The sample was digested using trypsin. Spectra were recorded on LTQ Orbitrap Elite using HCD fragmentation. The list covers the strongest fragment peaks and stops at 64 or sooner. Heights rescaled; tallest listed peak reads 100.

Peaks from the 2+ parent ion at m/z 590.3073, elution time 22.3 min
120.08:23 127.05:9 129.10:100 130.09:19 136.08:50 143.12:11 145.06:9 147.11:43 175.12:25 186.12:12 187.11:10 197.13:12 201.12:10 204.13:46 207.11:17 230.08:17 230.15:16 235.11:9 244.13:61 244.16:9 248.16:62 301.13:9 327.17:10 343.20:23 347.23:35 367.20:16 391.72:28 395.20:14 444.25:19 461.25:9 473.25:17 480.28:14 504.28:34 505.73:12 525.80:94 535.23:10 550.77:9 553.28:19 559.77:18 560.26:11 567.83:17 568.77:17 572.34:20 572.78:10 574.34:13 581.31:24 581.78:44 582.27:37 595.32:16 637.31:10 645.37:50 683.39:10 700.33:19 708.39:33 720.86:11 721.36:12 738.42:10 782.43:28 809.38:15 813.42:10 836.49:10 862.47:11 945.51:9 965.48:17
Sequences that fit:
1. [+57.0215]-DGNKLDLYGK (confidence 0.75)
2. D[+57.0215]GNKLDLYGK (confidence 0.10)
Localization is not certain.
Observed mass: 1178.600 Da
What each peak is for the first candidate: 129.10 = y(1)-H2O, 130.09 = y(1)-NH3, 136.08 = imm. Y, 145.06 = a(1), 147.11 = y(1), 186.12 = y(2)-H2O, 187.11 = y(2)-NH3, 204.13 = y(2), 230.08 = b(2), 367.20 = y(3), 480.28 = y(4), 504.28 = y(9) 2+, 581.31 = precursor-H2O 2+, 595.32 = y(5), 700.33 = b(6), 708.39 = y(6), 813.42 = b(7), 836.49 = y(7)